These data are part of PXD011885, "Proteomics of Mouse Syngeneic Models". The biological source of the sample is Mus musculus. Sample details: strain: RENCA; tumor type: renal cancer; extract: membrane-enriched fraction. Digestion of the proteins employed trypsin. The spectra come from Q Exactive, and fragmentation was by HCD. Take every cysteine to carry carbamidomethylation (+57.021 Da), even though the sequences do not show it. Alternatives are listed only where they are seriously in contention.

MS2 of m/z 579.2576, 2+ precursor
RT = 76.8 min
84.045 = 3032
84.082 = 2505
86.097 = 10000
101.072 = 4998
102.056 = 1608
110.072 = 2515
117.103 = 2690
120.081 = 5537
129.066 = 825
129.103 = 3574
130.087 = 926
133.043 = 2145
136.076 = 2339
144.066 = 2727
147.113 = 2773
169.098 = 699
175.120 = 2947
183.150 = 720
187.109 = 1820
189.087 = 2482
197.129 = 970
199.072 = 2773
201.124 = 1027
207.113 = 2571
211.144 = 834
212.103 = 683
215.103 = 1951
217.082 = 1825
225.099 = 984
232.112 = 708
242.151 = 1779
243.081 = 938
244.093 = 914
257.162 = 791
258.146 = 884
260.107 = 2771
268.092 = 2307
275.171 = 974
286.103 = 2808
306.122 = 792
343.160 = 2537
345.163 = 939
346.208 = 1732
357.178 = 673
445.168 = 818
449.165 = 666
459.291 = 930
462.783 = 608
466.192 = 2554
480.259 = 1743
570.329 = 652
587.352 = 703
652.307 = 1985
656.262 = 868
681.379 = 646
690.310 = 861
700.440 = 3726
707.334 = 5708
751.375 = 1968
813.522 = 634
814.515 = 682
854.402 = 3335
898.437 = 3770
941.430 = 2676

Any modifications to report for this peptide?
Negative.

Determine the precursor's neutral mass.
It is 1156.501 Da, since (m/z − 1.00728) × 2 gives that value.

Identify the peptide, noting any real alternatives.
DTSFQICMR (98%)

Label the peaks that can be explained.
84.045 = imm Q-NH3, 86.097 = imm L/I, 101.072 = imm Q, 120.081 = imm F, 133.043 = imm C(cam), 175.120 = y1, 189.087 = a2, 199.072 = b2-H2O, 217.082 = b2, 286.103 = b3-H2O, 449.165 = y3-NH3, 466.192 = y3, 690.310 = y5-NH3, 707.334 = y5, 854.402 = y6, 941.430 = y7
Likely also present: VDQLLQLAQK, charge 2, m/z 578.34; its peaks: 147.113 = y1, 215.103 = b2, 275.171 = y2, 343.160 = b3, 346.208 = y3, 459.291 = y4, 587.352 = y5, 700.440 = y6, 813.522 = y7